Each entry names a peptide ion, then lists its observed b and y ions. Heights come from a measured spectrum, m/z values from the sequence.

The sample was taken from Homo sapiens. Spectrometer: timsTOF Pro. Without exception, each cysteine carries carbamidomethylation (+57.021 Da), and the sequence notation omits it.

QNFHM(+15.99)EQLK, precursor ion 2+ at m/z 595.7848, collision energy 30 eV
243.109;32.2 [b(2)]
260.197;22.5 [y(2)]
390.177;17.8 [b(3)]
517.298;100.0 [y(4)]
664.333;39.3 [y(5)]
801.392;21.5 [y(6)]
803.314;15.1 [b(6)]
1062.504;34.6 [y(8)]

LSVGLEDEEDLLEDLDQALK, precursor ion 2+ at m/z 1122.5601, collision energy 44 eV
331.234;100.0 [y(3)]
357.213;39.1 [b(4)]
459.293;29.8 [y(4)]
470.297;52.3 [b(5)]
574.320;51.7 [y(5)]
599.340;80.8 [b(6)]
687.404;50.3 [y(6)]
714.367;37.7 [b(7)]
802.430;45.7 [y(7)]
843.409;32.4 [b(8)]
931.473;51.7 [y(8)]
972.452;15.9 [b(9)]
1044.557;48.3 [y(9)]
1087.479;27.1 [b(10)]
1157.641;13.2 [y(10)]
1442.690;35.8 [b(13)]

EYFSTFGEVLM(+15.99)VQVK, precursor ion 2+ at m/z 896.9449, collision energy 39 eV
293.113;82.5 [b(2)]
374.240;37.0 [y(3)]
440.182;100.0 [b(3)]
473.308;54.5 [y(4)]
527.214;24.0 [b(4)]
620.344;53.9 [y(5)]
628.261;31.2 [b(5)]
733.428;57.1 [y(6)]
775.330;42.2 [b(6)]
832.351;22.1 [b(7)]
832.496;81.2 [y(7)]
961.539;33.8 [y(8)]
1018.560;89.6 [y(9)]
1060.462;15.6 [b(9)]
1165.629;64.3 [y(10)]
1173.546;72.1 [b(10)]
1266.676;34.4 [y(11)]
1353.708;15.6 [y(12)]
1500.777;5.8 [y(13)]

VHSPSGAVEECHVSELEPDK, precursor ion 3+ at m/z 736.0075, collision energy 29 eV
237.135;6.2 [b(2)]
262.140;0.3 [y(2)]
324.167;14.1 [b(3)]
359.193;2.5 [y(3)]
488.235;1.6 [y(4)]
497.235;3.2 [b(10) 2+]
508.251;4.1 [b(5)]
527.264;2.7 [y(9) 2+]
565.273;2.3 [b(6)]
601.319;4.3 [y(5)]
607.280;5.6 [y(10) 2+]
636.310;1.5 [b(7)]
645.780;4.4 [b(12) 2+]
671.801;2.2 [y(11) 2+]
695.314;4.4 [b(13) 2+]
730.362;0.3 [y(6)]
735.378;6.1 [b(8)]
736.322;100.0 [y(12) 2+]
738.830;0.8 [b(14) 2+]
785.856;2.7 [y(13) 2+]
817.394;2.2 [y(7)]
821.375;1.9 [y(14) 2+]
849.886;2.6 [y(15) 2+]
859.894;4.1 [b(16) 2+]
864.421;1.8 [b(9)]
893.402;2.9 [y(16) 2+]
916.462;2.5 [y(8)]
924.415;9.6 [b(17) 2+]
941.928;9.2 [y(17) 2+]
985.444;7.6 [y(18) 2+]
993.464;2.0 [b(10)]
1030.455;2.2 [b(19) 2+]
1053.521;1.6 [y(9)]
1153.494;1.4 [b(11)]
1213.552;2.7 [y(10)]
1342.594;2.3 [y(11)]
1471.637;1.7 [y(12)]

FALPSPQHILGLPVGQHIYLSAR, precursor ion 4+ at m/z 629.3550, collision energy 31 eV
219.113;100.0 [b(2)]
332.197;26.4 [b(3)]
430.243;58.3 [y(7) 2+]
446.272;33.9 [y(4)]
494.272;50.4 [y(8) 2+]
609.336;27.3 [y(5)]
613.334;31.4 [b(6)]
620.844;52.5 [y(11) 2+]
677.385;45.0 [y(12) 2+]
705.896;39.7 [y(13) 2+]
722.420;10.3 [y(6)]
762.438;19.0 [y(14) 2+]
818.980;39.7 [y(15) 2+]
859.478;32.2 [y(7)]
887.510;41.3 [y(16) 2+]
951.539;24.8 [y(17) 2+]
987.537;43.4 [y(8)]
1043.581;44.6 [y(19) 2+]
1044.558;39.3 [y(9)]
1240.680;17.4 [y(11)]

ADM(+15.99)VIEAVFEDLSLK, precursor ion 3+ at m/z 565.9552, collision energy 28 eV
260.197;59.8 [y(2)]
334.107;73.2 [b(3)]
347.229;37.8 [y(3)]
426.229;65.1 [y(7) 2+]
433.175;43.5 [b(4)]
460.313;97.1 [y(4)]
475.763;33.0 [y(8) 2+]
546.259;93.8 [b(5)]
575.340;27.3 [y(5)]
675.302;26.8 [b(6)]
704.383;100.0 [y(6)]
746.339;46.4 [b(7)]
845.407;31.6 [b(8)]
851.451;58.3 [y(7)]
950.519;20.1 [y(8)]

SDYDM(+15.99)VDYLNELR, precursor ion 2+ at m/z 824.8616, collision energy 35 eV
288.203;44.1 [y(2)]
366.130;53.6 [b(3)]
417.246;25.4 [y(3)]
481.157;17.3 [b(4)]
531.289;73.9 [y(4)]
628.192;88.1 [b(5)]
644.373;72.6 [y(5)]
727.260;22.4 [b(6)]
807.436;54.2 [y(6)]
842.287;43.0 [b(7)]
922.463;100.0 [y(7)]
1005.351;21.0 [b(8)]
1021.531;26.1 [y(8)]
1118.435;18.3 [b(9)]
1168.567;36.3 [y(9)]
1232.478;22.7 [b(10)]
1283.594;30.5 [y(10)]
1474.604;24.4 [b(12)]